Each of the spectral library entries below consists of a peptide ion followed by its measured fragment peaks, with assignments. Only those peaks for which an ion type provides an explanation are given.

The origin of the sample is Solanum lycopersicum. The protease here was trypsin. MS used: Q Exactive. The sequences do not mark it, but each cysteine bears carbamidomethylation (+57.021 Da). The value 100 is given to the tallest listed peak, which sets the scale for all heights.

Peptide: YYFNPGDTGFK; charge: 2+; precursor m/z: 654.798
120.081 = 26% "F immonium" / 129.103 = 9% "y1-H2O" / 130.086 = 4% "y1-NH3" / 136.076 = 100% "Y immonium" / 147.113 = 6% "y1" / 234.124 = 2% "int FN-CO" / 262.119 = 8% "int FN" / 270.108 = 7% "int PGD"
294.183 = 2% "y2" / 299.139 = 72% "a2" / 327.133 = 24% "b2" / 351.203 = 4% "y3" / 361.181 = 6% "y7 2+" / 371.159 = 4% "int PGDT" / 452.250 = 17% "y4" / 474.203 = 2% "b3"
567.279 = 3% "y5" / 575.250 = 3% "int PGDTGF" / 624.297 = 6% "y6" / 703.341 = 6% "y7-H2O" / 721.352 = 72% "y7" / 817.386 = 4% "y8-H2O" / 818.376 = 5% "y8-NH3" / 835.396 = 18% "y8"
982.462 = 26% "y9" / 1145.526 = 3% "y10"
Conf.: almost certain, 99%

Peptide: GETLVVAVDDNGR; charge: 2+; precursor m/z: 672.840
143.118 = 4% "int VA-CO" / 171.112 = 4% "int VA" / 175.119 = 6% "y1" / 185.165 = 6% "int LV-CO" / 187.071 = 17% "b2" / 187.144 = 4% "int TL-CO" / 213.160 = 7% "int LV" / 215.139 = 15% "int TL"
270.108 = 33% "b3-H2O" / 288.119 = 29% "b3" / 346.184 = 20% "y3" / 383.192 = 21% "b4-H2O" / 401.204 = 8% "b4" / 461.211 = 17% "y4" / 482.261 = 6% "b5-H2O" / 576.237 = 17% "y5"
675.305 = 23% "y6" / 746.342 = 63% "y7" / 845.411 = 100% "y8" / 944.476 = 49% "y9"
Conf.: almost certain, 99%